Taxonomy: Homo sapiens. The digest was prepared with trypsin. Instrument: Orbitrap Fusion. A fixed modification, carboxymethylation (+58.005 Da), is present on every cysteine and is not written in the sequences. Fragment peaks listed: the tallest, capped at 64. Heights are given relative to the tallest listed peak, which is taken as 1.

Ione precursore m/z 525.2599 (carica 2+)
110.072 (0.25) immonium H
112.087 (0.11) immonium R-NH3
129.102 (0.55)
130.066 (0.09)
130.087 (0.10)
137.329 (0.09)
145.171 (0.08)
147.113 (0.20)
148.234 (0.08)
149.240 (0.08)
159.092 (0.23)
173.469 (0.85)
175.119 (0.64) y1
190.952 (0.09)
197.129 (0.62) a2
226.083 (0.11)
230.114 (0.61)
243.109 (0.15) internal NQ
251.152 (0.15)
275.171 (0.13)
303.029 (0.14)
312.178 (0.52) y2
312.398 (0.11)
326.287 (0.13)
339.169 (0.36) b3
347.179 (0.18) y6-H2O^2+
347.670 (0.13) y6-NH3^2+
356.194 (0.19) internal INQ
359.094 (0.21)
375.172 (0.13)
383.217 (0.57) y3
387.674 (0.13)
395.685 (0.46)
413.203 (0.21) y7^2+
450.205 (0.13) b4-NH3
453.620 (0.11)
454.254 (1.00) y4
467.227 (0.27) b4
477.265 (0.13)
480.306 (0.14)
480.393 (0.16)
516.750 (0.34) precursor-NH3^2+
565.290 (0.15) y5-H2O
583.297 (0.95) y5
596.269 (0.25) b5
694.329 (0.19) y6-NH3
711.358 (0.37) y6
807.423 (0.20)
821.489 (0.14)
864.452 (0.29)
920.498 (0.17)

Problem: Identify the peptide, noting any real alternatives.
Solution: [Gln->pyro-Glu]-QINQEAAHR
Estimated probability: 99%
Alternative assignments: -